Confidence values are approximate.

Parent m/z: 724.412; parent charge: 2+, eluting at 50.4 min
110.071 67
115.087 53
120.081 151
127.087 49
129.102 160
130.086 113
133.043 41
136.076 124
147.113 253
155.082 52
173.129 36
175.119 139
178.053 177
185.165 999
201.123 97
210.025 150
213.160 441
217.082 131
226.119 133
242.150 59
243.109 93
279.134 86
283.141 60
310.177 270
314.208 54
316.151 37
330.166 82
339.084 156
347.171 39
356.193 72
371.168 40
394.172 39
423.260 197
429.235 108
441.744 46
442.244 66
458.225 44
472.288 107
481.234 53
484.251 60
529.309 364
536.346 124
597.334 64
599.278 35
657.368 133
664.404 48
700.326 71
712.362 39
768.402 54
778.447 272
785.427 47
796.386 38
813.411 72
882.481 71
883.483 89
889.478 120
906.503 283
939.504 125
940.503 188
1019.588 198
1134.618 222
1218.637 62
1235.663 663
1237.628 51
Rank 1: LVTDLQNQILYK 99%
Elemental formula: C66H110N16O20
Monoisotopic mass: 1446.8082 Da
Backbone bonds with an ion: 10 of 11
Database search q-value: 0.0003
Precursor neutral mass: 1446.809 Da
Order not shown by the fragments: L1-V2
Annotated peaks:
* 185.165 = a(2)
* 1235.663 = y(10)
* 213.160 = b(2)
* 906.503 = y(7)
* 778.447 = y(6)
* 310.177 = y(2)
* 147.113 = y(1)
* 1134.618 = y(9)
* 1019.588 = y(8)
* 423.260 = y(3)
* 129.102 = y(1)-H2O
* 217.082 = int(TD)
* 136.076 = imm. Y
* 536.346 = y(4)
* 889.478 = y(7)-NH3
* 130.086 = y(1)-NH3
* 429.235 = b(4)
* 201.123 = int(VT)
* 243.109 = int(QN)
* 330.166 = int(TDL)
* 356.193 = int(LQN)
* 1218.637 = y(10)-NH3
* 484.251 = int(LQNQ)
* 242.150 = int(LQ)
* 314.208 = b(3)
* 664.404 = y(5)
* 458.225 = int(TDLQ)
* 371.168 = int(QNQ)
* 316.151 = int(VTD)
* 173.129 = int(VT-CO)

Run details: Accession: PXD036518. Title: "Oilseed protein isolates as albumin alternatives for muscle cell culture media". Protein digestion was performed with trypsin. Mass spectrometer: Orbitrap Exploris 480. Fragmentation method: HCD.